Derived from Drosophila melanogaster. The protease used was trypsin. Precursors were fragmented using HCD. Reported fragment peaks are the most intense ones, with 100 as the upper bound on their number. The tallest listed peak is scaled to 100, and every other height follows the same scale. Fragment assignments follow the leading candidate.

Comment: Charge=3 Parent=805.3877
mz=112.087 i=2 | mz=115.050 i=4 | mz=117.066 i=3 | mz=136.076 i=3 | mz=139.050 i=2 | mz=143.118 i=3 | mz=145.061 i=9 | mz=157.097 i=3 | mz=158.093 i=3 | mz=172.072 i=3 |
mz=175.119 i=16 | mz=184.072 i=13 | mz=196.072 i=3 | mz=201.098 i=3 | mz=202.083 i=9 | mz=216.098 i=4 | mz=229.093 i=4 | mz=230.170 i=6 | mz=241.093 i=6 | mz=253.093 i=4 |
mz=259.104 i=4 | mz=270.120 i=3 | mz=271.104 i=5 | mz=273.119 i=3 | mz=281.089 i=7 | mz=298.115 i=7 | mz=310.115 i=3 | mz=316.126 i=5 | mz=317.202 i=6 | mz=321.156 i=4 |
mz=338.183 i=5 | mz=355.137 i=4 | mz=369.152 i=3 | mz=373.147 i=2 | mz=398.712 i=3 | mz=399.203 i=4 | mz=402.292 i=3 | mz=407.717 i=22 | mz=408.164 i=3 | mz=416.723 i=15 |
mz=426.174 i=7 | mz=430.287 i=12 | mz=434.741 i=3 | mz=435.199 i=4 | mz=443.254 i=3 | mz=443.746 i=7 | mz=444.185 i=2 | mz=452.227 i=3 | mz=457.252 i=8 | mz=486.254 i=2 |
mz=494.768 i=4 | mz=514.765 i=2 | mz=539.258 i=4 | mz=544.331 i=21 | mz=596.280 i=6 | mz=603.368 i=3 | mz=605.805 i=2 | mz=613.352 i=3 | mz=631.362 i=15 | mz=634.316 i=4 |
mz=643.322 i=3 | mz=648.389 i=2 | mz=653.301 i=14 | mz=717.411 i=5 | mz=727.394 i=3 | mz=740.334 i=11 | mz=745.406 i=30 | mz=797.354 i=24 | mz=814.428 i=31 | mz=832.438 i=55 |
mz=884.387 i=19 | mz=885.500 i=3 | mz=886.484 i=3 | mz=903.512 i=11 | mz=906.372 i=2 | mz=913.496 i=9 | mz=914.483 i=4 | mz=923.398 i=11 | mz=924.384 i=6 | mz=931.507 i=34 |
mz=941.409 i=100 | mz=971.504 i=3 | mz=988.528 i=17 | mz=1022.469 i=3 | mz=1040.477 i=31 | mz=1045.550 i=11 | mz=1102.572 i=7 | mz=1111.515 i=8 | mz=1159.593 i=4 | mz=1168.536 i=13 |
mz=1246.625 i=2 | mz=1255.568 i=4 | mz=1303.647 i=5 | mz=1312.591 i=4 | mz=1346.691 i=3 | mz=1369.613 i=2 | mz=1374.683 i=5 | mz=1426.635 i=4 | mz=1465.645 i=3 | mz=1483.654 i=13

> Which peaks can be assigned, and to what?
- 941.409: y10
- 832.438: b6
- 931.507: b7
- 1040.477: y11
- 814.428: b6-H2O
- 745.406: b5
- 797.354: y8
- 544.331: b3
- 884.387: y9
- 988.528: b8
- 175.119: y1
- 631.362: b4
- 653.301: y6
- 1483.654: y18
- 1168.536: y13
- 184.072: NS-H2O internal
- 430.287: b2
- 923.398: y10-H2O
- 740.334: y7
- 903.512: a7
- 1045.550: b9
- 913.496: b7-H2O
- 202.083: NS internal
- 145.061: GS internal
- 1111.515: y12
- 1102.572: b10
- 298.115: NSN-H2O internal
- 317.202: b1
- 596.280: y5
- 241.093: GSN-H2O internal
- 924.384: y10-NH3
- 230.170: tag ion
- 316.126: NSN internal
- 717.411: a5
- 1303.647: b13
- 1374.683: b14
- 338.183: y2
- 321.156: y2-NH3
- 435.199: y3-NH3
- 229.093: GGGG internal
- 914.483: b7-NH3
- 1255.568: y14
- 1159.593: b11
- 115.050: GG internal
- 216.098: SGA internal
- 539.258: y4
- 1312.591: y15
- 259.104: GSN internal
- 1426.635: y17
- 273.119: GSGA internal
- 603.368: a4
- 613.352: b4-H2O
- 1022.469: y11-H2O
- 1465.645: y18-H2O
- 158.093: y1-NH3
- 172.072: GGG internal
- 157.097: VG internal
- 402.292: a2
- 727.394: b5-H2O
- 452.227: y3
- 117.066: GS-CO internal
- 136.076: imm. Y
- 971.504: b8-NH3
- 1346.691: a14
- 112.087: imm. R-NH3
- 1246.625: b12
- 1369.613: y16

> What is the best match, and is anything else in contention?
[+229.1629]-SINSNSVGGGGSGAVGSGSGGSNYR [very strong, 99%]

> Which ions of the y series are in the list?
y1, y2, y3, y4, y5, y6, y7, y8, y9, y10, y11, y12, y13, y14, y15, y16, y17 and y18.

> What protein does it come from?
Eukaryotic translation initiation factor 4 gamma 2 (dNAT1, Q5KTT4), residues 327 to 351 (shared; other genes: 1).